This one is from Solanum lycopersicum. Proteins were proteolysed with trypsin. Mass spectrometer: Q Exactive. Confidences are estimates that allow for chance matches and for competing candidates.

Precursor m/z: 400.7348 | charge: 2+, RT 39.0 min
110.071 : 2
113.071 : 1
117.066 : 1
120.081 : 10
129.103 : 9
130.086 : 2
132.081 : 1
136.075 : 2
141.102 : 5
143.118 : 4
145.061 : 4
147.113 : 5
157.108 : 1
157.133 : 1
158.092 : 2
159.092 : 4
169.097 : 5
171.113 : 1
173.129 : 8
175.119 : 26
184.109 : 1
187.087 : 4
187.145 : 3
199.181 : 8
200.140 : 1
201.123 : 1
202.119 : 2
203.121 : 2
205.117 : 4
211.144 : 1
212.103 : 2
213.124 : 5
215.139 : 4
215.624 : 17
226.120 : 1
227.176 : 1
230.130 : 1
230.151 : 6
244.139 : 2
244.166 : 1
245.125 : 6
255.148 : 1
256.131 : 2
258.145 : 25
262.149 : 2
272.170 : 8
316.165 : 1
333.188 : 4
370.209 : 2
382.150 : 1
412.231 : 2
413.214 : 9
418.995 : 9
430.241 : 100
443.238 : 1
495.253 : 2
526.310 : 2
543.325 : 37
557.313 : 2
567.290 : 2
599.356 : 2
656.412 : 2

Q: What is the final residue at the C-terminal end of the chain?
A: Arginine, symbol R.

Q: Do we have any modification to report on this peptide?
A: No, none to report.

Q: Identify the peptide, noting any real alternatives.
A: SGILPASR
Posterior probability: 99%

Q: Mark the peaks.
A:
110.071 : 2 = unassigned
113.071 : 1 = unassigned
117.066 : 1 = a2
120.081 : 10 = unassigned
129.103 : 9 = unassigned
130.086 : 2 = unassigned
132.081 : 1 = unassigned
136.075 : 2 = unassigned
141.102 : 5 = int. PA-28
143.118 : 4 = int. GI-28
145.061 : 4 = b2
147.113 : 5 = unassigned
157.108 : 1 = y1-18
157.133 : 1 = unassigned
158.092 : 2 = y1-17
159.092 : 4 = unassigned
169.097 : 5 = int. PA
171.113 : 1 = int. GI
173.129 : 8 = unassigned
175.119 : 26 = y1
184.109 : 1 = unassigned
187.087 : 4 = unassigned
187.145 : 3 = unassigned
199.181 : 8 = int. IL-28
200.140 : 1 = unassigned
201.123 : 1 = unassigned
202.119 : 2 = unassigned
203.121 : 2 = unassigned
205.117 : 4 = unassigned
211.144 : 1 = int. LP
212.103 : 2 = unassigned
213.124 : 5 = unassigned
215.139 : 4 = unassigned
215.624 : 17 = y4^2
226.120 : 1 = unassigned
227.176 : 1 = int. IL
230.130 : 1 = unassigned
230.151 : 6 = a3
244.139 : 2 = y2-18
244.166 : 1 = unassigned
245.125 : 6 = y2-17
255.148 : 1 = unassigned
256.131 : 2 = int. PAS
258.145 : 25 = b3
262.149 : 2 = y2
272.170 : 8 = unassigned
316.165 : 1 = y3-17
333.188 : 4 = y3
370.209 : 2 = unassigned
382.150 : 1 = unassigned
412.231 : 2 = y4-18
413.214 : 9 = y4-17
418.995 : 9 = unassigned
430.241 : 100 = y4
443.238 : 1 = unassigned
495.253 : 2 = unassigned
526.310 : 2 = unassigned
543.325 : 37 = y5
557.313 : 2 = unassigned
567.290 : 2 = unassigned
599.356 : 2 = unassigned
656.412 : 2 = y6

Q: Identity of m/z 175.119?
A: The peak at m/z 175.119 is the ion y1, which here means the last residue (R), charge 1+.

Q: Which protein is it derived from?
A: Pyrroline-5-carboxylate reductase (LOC101261090, A0A3Q7FME1), residues 33 to 40.

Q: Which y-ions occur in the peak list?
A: y1, y2, y3, y4, y5 and y6.